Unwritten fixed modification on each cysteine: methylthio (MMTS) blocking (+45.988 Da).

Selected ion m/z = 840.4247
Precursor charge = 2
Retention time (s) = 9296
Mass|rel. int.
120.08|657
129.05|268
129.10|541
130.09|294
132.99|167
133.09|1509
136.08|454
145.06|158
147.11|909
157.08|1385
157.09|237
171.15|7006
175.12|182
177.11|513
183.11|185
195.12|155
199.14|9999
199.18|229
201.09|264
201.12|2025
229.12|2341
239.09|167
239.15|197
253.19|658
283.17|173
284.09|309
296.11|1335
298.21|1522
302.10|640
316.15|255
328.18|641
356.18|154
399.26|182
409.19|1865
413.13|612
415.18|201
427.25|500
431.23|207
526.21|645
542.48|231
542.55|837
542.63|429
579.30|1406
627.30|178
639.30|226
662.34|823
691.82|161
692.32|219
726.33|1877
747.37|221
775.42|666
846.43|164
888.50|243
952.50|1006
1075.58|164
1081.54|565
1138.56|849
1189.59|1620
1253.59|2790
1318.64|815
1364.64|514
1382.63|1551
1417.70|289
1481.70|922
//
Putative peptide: VVVEN[Deamidated]GELIM[Oxidation]GILCK (0.99)
Modifications: deamidation on N5 and oxidation on M10 | Elemental formula: C72H126N16O23S3 | Calculated mass: 1678.8344 Da | Precursor mass error: +0.3 ppm | Taxon: Homo sapiens | Residues the ladder does not order: G11-I12
Assignments:
m/z 129.10: y(1)-H2O
m/z 130.09: y(1)-NH3
m/z 147.11: y(1)
m/z 171.15: a(2)
m/z 199.14: b(2)
m/z 201.12: VE-CO internal
m/z 229.12: VE internal
m/z 284.09: EN[Deamidated]G-H2O internal
m/z 296.11: y(2)
m/z 298.21: b(3)
m/z 302.10: EN[Deamidated]G internal
m/z 328.18: VVE internal
m/z 399.26: a(4)
m/z 409.19: y(3)
m/z 415.18: N[Deamidated]GEL internal
m/z 427.25: b(4)
m/z 431.23: LIM[Oxidation]G internal
m/z 579.30: y(5)
m/z 627.30: y(11)++
m/z 662.34: y(6)-CH4SO
m/z 691.82: y(12)++
m/z 692.32: y(12)++ iso1
m/z 726.33: y(6)
m/z 775.42: y(7)-CH4SO
m/z 888.50: y(8)-CH4SO
m/z 952.50: y(8)
m/z 1081.54: y(9)
m/z 1138.56: y(10)
m/z 1189.59: y(11)-CH4SO
m/z 1253.59: y(11)
m/z 1318.64: y(12)-CH4SO
m/z 1364.64: y(12)-H2O
m/z 1382.63: y(12)
m/z 1417.70: y(13)-CH4SO
m/z 1481.70: y(13)

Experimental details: Species of origin: Homo sapiens. Sample conditions: strain: HEK293T; material: cells (anti-FLAG immunoprecipitate); time: 48 h after transfection. Enzyme used for proteolysis: trypsin. Peptides were fragmented with HCD and the spectra were recorded on Q Exactive.